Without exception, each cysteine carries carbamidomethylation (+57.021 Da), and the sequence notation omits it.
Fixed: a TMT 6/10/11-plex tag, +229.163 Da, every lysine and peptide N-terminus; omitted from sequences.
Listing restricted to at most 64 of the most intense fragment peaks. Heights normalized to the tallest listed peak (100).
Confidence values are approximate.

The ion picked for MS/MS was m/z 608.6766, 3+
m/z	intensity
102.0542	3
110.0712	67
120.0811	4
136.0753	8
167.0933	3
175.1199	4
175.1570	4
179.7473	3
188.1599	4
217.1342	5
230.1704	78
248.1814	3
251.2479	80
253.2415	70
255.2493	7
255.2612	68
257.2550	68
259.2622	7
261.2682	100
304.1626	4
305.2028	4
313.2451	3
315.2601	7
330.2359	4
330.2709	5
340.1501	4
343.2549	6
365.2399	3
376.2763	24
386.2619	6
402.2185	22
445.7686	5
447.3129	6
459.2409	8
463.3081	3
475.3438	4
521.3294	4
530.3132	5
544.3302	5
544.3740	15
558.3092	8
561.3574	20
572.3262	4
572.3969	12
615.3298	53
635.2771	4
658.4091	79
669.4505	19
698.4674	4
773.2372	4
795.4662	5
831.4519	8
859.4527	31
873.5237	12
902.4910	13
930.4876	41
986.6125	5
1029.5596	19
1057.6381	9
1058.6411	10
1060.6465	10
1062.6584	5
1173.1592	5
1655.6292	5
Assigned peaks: y1 +K = 376.2763; y2 +A = 447.3129; y3 +N = 561.3574; y4 +P = 658.4091; y5 +H = 795.4662; b2 +GN[+0.9840] = 402.2185; b3 +G = 459.2409; b4 +V = 558.3092; b5 +G = 615.3298; b7 +PF = 859.4527; b8 +A = 930.4876; b9 +V = 1029.5596; y3-17 = 544.3302; a4 = 530.3132; a7 = 831.4519; a8 = 902.4910; imm. H = 110.0712; imm. F = 120.0811; cleaved tag = 230.1704
First choice: GN[+0.9840]GVGPFAVHPNAK (very high)
Mods: deamidation on N2; Monoisotopic mass: 1823.0096 Da; Error: -0.9 ppm; Intensity explained: 44%; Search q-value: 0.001; Protein's organism: Mytilus galloprovincialis; Neutral mass: 1823.008 Da; Order not fixed by the main ion series: G1-N2, P6-F7

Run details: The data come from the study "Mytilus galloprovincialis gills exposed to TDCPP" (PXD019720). Origin (species): Mytilus galloprovincialis. Recorded for this sample: run type: fraction series; material: gills; mixed conditions: control, solvent control (acetone) and TDCPP 10 µg/L at 7 and 28 days; extract: high pH reversed-phase peptide fraction; fraction: fraction 5. The proteins were cleaved with trypsin. Instrument = LTQ Orbitrap Elite.